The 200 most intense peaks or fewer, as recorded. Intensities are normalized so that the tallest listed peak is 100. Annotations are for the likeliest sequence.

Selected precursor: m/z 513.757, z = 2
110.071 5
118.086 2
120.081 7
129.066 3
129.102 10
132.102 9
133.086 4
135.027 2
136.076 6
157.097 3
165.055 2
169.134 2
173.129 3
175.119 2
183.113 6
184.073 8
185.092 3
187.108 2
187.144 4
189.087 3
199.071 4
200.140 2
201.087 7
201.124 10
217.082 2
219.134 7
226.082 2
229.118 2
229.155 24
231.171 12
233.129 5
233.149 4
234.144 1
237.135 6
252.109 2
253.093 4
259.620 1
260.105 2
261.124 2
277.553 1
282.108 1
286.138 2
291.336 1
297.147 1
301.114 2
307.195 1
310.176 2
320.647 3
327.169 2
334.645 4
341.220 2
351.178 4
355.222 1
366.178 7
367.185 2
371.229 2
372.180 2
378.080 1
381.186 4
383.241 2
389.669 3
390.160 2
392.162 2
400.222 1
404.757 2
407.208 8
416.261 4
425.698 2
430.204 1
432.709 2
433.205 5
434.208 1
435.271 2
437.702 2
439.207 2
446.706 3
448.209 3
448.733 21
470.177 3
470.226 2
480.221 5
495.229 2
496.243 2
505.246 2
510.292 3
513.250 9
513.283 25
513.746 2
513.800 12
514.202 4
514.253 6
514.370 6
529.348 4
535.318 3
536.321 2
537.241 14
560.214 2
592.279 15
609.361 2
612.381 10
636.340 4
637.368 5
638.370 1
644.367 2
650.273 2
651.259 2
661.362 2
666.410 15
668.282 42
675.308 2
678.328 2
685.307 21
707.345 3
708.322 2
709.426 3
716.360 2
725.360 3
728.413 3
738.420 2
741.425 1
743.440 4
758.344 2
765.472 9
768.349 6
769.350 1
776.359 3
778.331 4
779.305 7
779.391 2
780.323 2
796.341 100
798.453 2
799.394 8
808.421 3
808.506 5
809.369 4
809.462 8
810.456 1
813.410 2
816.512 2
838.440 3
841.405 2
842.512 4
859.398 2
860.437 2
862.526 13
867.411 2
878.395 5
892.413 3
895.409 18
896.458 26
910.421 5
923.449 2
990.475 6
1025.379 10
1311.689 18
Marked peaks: y1+ +L (132.102), y2+ +V (231.171), b2+ +VH (237.135), b3+ +N (351.178), b4+ +E (480.221), b5+ +G (537.241), b6+ +M (668.282), b6++ (334.645), b7+ +Q (796.341), b8+ +V (895.409), b8++ (448.209), y3-H2O+ (341.220), b6-H2O+ (650.273), b6-NH3+ (651.259), b7-H2O+ (778.331), b7-H2O++ (389.669), b7-NH3++ (390.160), b8-H2O++ (439.207), a7+ (768.349), a8+ (867.411), p-NH3++ (505.246), int. NEG (301.114), imm H (110.071), a7+ M+1 (769.350)
Best hit: VHNEGMQVL - firm, 99%
Mods: none | Monoisotopic mass: 1025.4964 Da | Explained intensity: 30% | Bonds covered: 7 of 8 | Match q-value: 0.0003 | Protein's organism: Homo sapiens | Observed mass: 1025.499 Da
Probable co-eluting peptide: MPYKGMTTV/2 at m/z 514.25, with y1+ (118.086), y2+ (219.134), b3+ (392.162), y6+ (636.340), b6+ (708.322), b7+ (809.369), y8+ (896.458), b8+ (910.421)

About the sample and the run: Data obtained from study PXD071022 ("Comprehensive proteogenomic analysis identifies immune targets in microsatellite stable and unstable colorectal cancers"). Biological source: Homo sapiens. The experiment did not involve protease digestion of the sample. The instrument used was Orbitrap Ascend.